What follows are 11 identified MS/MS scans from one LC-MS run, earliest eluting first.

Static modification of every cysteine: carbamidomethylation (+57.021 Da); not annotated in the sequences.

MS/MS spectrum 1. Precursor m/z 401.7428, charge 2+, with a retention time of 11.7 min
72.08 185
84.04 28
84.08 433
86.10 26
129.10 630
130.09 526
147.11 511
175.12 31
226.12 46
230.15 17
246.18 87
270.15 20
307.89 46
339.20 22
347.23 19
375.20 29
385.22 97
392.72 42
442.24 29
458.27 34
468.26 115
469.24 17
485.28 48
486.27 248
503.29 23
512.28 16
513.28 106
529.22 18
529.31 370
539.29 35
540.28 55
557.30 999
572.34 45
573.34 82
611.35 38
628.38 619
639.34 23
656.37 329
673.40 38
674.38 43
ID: RVETAVK
How sure: 0.98
Other candidates: none
Share of listed intensity explained: 88%
Backbone bonds with an ion: 4 of 6
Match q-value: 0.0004
Assigned peaks:
72.08	immonium V
84.04	immonium E-18
84.08	immonium K-17
129.10	y1-18
130.09	y1-17
147.11	y1
246.18	y2
270.15	b5-18^2
385.22	b3
458.27	a4
468.26	b4-18
469.24	b4-17
486.27	b4
529.31	a5
539.29	b5-18
540.28	b5-17
557.30	b5
628.38	a6
639.34	b6-17
656.37	b6

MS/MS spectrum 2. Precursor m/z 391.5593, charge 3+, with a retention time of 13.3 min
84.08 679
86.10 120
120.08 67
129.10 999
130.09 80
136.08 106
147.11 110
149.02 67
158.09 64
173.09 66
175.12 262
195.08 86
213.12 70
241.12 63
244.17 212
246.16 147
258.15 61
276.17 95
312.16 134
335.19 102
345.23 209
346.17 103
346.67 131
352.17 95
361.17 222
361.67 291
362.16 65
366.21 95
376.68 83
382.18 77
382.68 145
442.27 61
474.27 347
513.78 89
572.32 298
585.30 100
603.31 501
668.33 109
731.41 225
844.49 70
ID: KEALKEEVAR
How sure: 0.99
Other candidates: none
Share of listed intensity explained: 48%
Backbone bonds with an ion: 8 of 9
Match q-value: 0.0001
Assigned peaks:
84.08	immonium K-17
86.10	immonium L/I
158.09	y1-17
175.12	y1
213.12	b4-17^2
241.12	b2-17
246.16	y2
258.15	b2
312.16	b3-17
345.23	y3
366.21	y6^2
442.27	b4
474.27	y4
513.78	y9-18^2
585.30	y5-18
603.31	y5
731.41	y6
844.49	y7

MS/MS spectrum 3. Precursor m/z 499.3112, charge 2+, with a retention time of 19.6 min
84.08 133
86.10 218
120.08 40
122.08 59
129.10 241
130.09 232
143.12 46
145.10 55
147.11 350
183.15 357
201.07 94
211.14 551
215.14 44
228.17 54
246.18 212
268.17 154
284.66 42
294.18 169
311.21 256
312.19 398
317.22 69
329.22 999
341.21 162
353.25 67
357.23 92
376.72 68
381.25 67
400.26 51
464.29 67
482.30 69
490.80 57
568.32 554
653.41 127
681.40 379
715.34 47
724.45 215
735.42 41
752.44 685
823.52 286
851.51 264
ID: RVTPNLAVK
How sure: 0.99
Other candidates: none
Share of listed intensity explained: 56%
Backbone bonds with an ion: 5 of 8
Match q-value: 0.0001
Assigned peaks:
84.08	immonium K-17
86.10	immonium L/I
129.10	y1-18
130.09	y1-17
147.11	y1
228.17	y2-18
246.18	y2
284.66	b5^2
317.22	y3
341.21	b6^2
357.23	b3
376.72	b7^2
490.80	precursor-17^2
568.32	b5
653.41	a6
681.40	b6
724.45	a7
735.42	b7-17
752.44	b7
823.52	a8
851.51	b8

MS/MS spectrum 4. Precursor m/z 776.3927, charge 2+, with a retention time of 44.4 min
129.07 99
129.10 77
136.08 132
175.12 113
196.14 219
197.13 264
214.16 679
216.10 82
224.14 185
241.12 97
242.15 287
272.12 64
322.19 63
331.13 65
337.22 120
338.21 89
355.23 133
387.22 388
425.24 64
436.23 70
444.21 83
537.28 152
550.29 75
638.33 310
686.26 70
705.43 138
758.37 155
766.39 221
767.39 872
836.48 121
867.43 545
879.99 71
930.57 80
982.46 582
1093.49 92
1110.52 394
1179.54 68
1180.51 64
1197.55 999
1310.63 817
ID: QILSQDTQTTNFR
How sure: 0.99
Other candidates: none
Share of listed intensity explained: 77%
Backbone bonds with an ion: 11 of 12
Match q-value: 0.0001
Assigned peaks:
175.12	y1
214.16	a2
216.10	int. SQ
224.14	b2-18
242.15	b2
322.19	y2
331.13	int. SQD
337.22	b3-18
338.21	b3-17
355.23	b3
425.24	b4-17
436.23	y3
444.21	int. LSQD
537.28	y4
638.33	y5
766.39	y6
767.39	precursor-18^2
867.43	y7
982.46	y8
1093.49	y9-17
1110.52	y9
1179.54	y10-18
1197.55	y10
1310.63	y11

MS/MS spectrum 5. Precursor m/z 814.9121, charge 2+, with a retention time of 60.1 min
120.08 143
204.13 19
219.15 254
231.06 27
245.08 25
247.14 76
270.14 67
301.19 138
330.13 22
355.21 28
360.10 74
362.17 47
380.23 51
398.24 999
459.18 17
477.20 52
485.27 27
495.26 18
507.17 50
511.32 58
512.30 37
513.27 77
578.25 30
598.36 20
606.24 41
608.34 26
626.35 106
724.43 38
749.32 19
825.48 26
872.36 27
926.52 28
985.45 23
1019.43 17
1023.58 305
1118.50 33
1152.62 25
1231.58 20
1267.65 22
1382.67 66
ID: FVDDEPTTGGVIPPGK
How sure: 0.99
Other candidates: none
Share of listed intensity explained: 87%
Backbone bonds with an ion: 12 of 15
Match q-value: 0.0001
Assigned peaks:
120.08	immonium F
204.13	y2
219.15	a2
231.06	int. DD
245.08	int. DE
247.14	b2
301.19	y3
330.13	int. VDD
360.10	int. DDE
362.17	b3
380.23	y4-18
398.24	y4
477.20	b4
511.32	y5
512.30	y11^2
513.27	int. PTTGGV
578.25	a5
606.24	b5
724.43	y8
825.48	y9
926.52	y10
1019.43	b10
1023.58	y11
1118.50	b11
1152.62	y12
1231.58	b12
1267.65	y13
1382.67	y14

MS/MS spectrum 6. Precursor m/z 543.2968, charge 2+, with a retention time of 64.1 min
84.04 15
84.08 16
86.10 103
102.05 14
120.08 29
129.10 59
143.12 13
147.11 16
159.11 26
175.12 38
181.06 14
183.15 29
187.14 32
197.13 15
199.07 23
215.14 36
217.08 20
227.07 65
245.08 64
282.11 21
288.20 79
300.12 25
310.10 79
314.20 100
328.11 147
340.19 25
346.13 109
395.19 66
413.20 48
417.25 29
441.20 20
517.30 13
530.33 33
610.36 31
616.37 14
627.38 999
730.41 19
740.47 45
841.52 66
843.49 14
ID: EDTIPIELR
How sure: 0.99
Other candidates: none
Share of listed intensity explained: 80%
Backbone bonds with an ion: 7 of 8
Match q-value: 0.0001
Assigned peaks:
84.04	immonium E-18
86.10	immonium L/I
102.05	a1
175.12	y1
187.14	int. TI-28
197.13	int. TI-18
215.14	int. TI
217.08	a2
227.07	b2-18
245.08	b2
288.20	y2
314.20	y5^2
328.11	b3-18
340.19	int. PIE
346.13	b3
417.25	y3
441.20	b4-18
530.33	y4
610.36	y5-17
627.38	y5
740.47	y6
841.52	y7

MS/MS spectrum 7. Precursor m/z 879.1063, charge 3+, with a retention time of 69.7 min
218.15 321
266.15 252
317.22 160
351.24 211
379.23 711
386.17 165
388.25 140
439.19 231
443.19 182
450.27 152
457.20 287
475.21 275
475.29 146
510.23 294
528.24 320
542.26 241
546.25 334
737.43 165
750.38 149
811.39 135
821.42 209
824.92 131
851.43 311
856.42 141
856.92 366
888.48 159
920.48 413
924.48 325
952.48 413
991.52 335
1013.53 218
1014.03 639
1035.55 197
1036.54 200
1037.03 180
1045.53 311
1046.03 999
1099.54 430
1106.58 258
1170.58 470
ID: AASSSAAPPALPGSSNVAFTTM(ox)QSAVAK
How sure: 0.90
Other candidates: none
Share of listed intensity explained: 63%
Backbone bonds with an ion: 13 of 27
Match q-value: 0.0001
Assigned peaks:
218.15	y2
266.15	int. APP
317.22	y3
379.23	int. PPAL
386.17	b5-18
388.25	y4
443.19	int. PGSSN
457.20	b6-18
475.21	b6
475.29	y5
528.24	b7-18
542.26	int. PGSSNV
546.25	b7
750.38	y7
811.39	b10
851.43	y8
856.42	y17^2
888.48	y9-64
924.48	b11
952.48	y9
1013.53	y21-64^2
1035.55	y10-64
1036.54	y10-64+i
1045.53	y21^2
1099.54	y10
1106.58	y11-64
1170.58	y11

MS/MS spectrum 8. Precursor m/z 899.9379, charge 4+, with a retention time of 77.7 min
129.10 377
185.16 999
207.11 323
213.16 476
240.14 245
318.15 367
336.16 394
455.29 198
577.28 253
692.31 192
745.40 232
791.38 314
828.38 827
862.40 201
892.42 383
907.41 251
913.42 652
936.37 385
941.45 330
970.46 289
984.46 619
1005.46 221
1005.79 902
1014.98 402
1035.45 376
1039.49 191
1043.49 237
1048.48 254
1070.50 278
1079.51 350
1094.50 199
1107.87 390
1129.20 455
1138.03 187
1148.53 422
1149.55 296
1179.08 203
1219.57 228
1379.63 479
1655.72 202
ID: VLLEKPPTPSGGM(ox)STM(ox)IGLPSDHALVEDDECLR
How sure: 0.90
Other candidates: none
Share of listed intensity explained: 39%
Backbone bonds with an ion: 12 of 32
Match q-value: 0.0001
Assigned peaks:
185.16	a2
213.16	b2
455.29	b4
577.28	y4
692.31	y5
828.38	y14^2
913.42	y16^2
936.37	y7
1005.46	y28^3
1035.45	y8
1043.49	y18^2
1148.53	y9
1219.57	y10
1655.72	y14

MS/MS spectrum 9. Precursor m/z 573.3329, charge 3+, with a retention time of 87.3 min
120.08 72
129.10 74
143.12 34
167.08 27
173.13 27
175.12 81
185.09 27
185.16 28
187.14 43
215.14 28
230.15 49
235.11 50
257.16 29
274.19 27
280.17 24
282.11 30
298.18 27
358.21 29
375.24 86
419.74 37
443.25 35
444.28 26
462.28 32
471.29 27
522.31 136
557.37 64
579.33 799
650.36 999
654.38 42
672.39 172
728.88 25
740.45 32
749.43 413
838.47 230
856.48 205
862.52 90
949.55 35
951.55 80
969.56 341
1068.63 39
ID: TKTLLDPSLVAGFTVR
How sure: 0.98
Other candidates: none
Share of listed intensity explained: 92%
Backbone bonds with an ion: 13 of 15
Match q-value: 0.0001
Assigned peaks:
120.08	immonium F
167.08	int. PS-18
175.12	y1
185.09	int. PS
187.14	int. TL-28
215.14	int. TL
230.15	b2
257.16	y2-17
274.19	y2
280.17	int. PSL-18
298.18	int. PSL
358.21	y3-17
375.24	y3
419.74	b8-18^2
443.25	int. TLLD
444.28	b4
522.31	y4
557.37	b5
579.33	y5
650.36	y6
654.38	b6-18
672.39	b6
749.43	y7
838.47	b8-18
856.48	b8
862.52	y8
949.55	y9
951.55	b9-18
969.56	b9
1068.63	b10

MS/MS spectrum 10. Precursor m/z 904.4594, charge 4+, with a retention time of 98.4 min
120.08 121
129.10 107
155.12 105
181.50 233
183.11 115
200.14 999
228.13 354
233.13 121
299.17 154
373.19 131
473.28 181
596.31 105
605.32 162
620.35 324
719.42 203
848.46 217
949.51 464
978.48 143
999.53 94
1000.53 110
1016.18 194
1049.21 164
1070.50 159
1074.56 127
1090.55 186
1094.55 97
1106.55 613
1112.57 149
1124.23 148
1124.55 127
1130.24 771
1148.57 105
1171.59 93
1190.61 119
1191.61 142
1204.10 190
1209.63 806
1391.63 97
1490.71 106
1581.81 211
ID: NLAGDVIGTRTEFEDVKSTPFQPYTEVFGLQR
How sure: 0.90
Other candidates: none
Share of listed intensity explained: 53%
Backbone bonds with an ion: 10 of 31
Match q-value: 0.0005
Assigned peaks:
120.08	immonium F
200.14	a2
228.13	b2
299.17	b3
373.19	int. PFQ
473.28	y4
596.31	y10-18^2
605.32	y10^2
620.35	y5
719.42	y6
848.46	y7
949.51	y8
1094.55	y9-18
1112.57	y9
1191.61	y10-18
1209.63	y10
1581.81	y13

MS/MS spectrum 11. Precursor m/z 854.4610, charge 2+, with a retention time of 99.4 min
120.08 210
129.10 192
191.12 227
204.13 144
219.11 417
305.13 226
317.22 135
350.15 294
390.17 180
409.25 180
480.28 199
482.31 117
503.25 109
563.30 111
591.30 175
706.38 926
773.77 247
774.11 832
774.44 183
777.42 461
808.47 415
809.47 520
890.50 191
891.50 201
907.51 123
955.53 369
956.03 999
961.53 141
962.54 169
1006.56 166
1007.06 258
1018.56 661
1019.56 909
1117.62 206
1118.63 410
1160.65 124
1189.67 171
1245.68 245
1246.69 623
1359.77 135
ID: FAMLGAVGAIAPEYLGK
How sure: 0.99
Other candidates: none
Share of listed intensity explained: 44%
Backbone bonds with an ion: 12 of 16
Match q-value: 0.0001
Assigned peaks:
120.08	immonium F
129.10	y1-18
191.12	a2
204.13	y2
219.11	b2
317.22	y3
350.15	b3
390.17	int. PEY
480.28	y4
503.25	int. PEYL
563.30	a6
591.30	b6
706.38	y6
777.42	y7
890.50	y8
891.50	y8+i
961.53	y9
962.54	y9+i
1018.56	y10
1117.62	y11
1245.68	y13

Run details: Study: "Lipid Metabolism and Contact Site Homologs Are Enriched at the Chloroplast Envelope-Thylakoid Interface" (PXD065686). The material is from Lathyrus oleraceus. Sample details: material: chloroplast membrane fraction; extract: sucrose gradient membrane fraction, in-gel tryptic digest. Digestion: trypsin. The mass spectrometer was Orbitrap Eclipse.